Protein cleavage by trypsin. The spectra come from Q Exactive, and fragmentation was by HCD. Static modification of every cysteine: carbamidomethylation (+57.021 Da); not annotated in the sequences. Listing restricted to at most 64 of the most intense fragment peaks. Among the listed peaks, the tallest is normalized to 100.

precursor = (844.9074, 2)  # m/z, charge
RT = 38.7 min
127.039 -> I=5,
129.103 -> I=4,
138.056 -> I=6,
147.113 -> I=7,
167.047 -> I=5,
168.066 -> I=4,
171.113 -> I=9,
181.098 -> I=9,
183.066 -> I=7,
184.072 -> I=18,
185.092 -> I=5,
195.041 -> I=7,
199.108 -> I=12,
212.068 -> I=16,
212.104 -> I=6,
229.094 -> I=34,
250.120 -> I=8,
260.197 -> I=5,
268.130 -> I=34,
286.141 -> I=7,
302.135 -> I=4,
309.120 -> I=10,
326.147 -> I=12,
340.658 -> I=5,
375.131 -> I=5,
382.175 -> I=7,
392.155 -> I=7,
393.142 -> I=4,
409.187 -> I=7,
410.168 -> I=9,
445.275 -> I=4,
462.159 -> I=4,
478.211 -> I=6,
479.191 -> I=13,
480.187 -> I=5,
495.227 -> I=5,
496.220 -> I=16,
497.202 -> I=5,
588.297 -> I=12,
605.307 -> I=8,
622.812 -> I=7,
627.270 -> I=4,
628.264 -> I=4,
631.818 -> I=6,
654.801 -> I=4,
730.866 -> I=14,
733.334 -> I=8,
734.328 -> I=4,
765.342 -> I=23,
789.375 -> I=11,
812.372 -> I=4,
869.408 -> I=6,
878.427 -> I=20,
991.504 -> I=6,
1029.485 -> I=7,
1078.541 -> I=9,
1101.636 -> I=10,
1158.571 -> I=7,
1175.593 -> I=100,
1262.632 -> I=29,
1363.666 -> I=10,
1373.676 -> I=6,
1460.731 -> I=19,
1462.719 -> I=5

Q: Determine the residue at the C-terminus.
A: K, lysine.

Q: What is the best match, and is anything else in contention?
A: NNPTSPSLLCCNALK [confident, 99%]

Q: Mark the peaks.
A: y1 147.113 | y2 260.197 | y4 445.275 | y5 605.307 | y6 765.342 | y7 878.427 | y8 991.504 | y9 1078.541 | y10 1175.593 | y10^2 588.297 | y11 1262.632 | y11^2 631.818 | y12 1363.666 | y13 1460.731 | y13^2 730.866 | b2 229.094 | b3 326.147 | y1-H2O 129.103 | y10-NH3 1158.571 | y11-H2O^2 622.812 | b2-NH3 212.068 | b3-NH3 309.120 | b4-H2O 409.187 | b4-NH3 410.168 | b5-H2O 496.220 | b5-NH3 497.202 | int PT-CO 171.113 | int PT-H2O 181.098 | int SP 185.092 | int PT 199.108 | int NP 212.104 | int PTS-H2O 268.130 | int PTS 286.141

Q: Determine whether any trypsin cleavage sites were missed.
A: No missed cleavages.

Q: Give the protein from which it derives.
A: At5g48490 (DIR1-LIKE, Q9LV65, Arabidopsis thaliana), residues 46 to 60; number of other genes with the same peptide: 1.